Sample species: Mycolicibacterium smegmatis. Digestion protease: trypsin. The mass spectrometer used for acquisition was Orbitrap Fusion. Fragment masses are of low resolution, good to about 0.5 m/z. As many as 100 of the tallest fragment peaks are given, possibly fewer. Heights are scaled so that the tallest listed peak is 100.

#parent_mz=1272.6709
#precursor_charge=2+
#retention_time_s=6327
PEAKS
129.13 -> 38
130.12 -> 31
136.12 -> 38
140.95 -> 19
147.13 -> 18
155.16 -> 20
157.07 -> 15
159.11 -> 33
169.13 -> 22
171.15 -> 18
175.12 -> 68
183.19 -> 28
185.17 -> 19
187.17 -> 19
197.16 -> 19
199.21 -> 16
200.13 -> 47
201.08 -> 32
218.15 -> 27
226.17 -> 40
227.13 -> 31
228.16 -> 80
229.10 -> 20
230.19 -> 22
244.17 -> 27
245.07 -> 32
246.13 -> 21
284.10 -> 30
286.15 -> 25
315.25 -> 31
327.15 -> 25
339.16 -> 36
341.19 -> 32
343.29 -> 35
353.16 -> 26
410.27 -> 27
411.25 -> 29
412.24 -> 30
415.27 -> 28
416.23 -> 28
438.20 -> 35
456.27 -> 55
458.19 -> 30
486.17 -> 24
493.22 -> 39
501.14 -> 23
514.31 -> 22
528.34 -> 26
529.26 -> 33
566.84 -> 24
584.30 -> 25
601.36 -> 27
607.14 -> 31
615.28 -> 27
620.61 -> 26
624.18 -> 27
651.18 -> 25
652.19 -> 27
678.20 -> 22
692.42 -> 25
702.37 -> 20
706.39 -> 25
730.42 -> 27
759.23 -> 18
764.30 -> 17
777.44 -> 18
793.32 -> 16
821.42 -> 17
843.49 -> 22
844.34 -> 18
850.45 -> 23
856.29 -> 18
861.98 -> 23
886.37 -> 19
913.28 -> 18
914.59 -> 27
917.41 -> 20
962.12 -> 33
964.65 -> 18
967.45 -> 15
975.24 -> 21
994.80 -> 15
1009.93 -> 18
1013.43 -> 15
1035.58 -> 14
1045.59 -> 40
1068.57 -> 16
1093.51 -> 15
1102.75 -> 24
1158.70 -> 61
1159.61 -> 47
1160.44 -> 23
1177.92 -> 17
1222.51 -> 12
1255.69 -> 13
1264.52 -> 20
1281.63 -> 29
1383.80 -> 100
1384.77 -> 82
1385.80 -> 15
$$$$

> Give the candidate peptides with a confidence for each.
VAGLDAGADDYLPKPFALEELLAR (0.99)

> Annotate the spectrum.
175.12 y1; 246.13 y2; 601.36 y5; 730.42 y6; 843.49 y7; 914.59 y8; 1158.70 y10; 1383.80 y12; 692.42 y12++; 1102.75 y20++; 171.15 b2; 228.16 b3; 341.19 b4; 456.27 b5; 584.30 b7; 157.07 y1-H2O; 438.20 b5-H2O; 200.13 a3; 136.12 Y immonium; 1159.61 y10 13C; 1384.77 y12 13C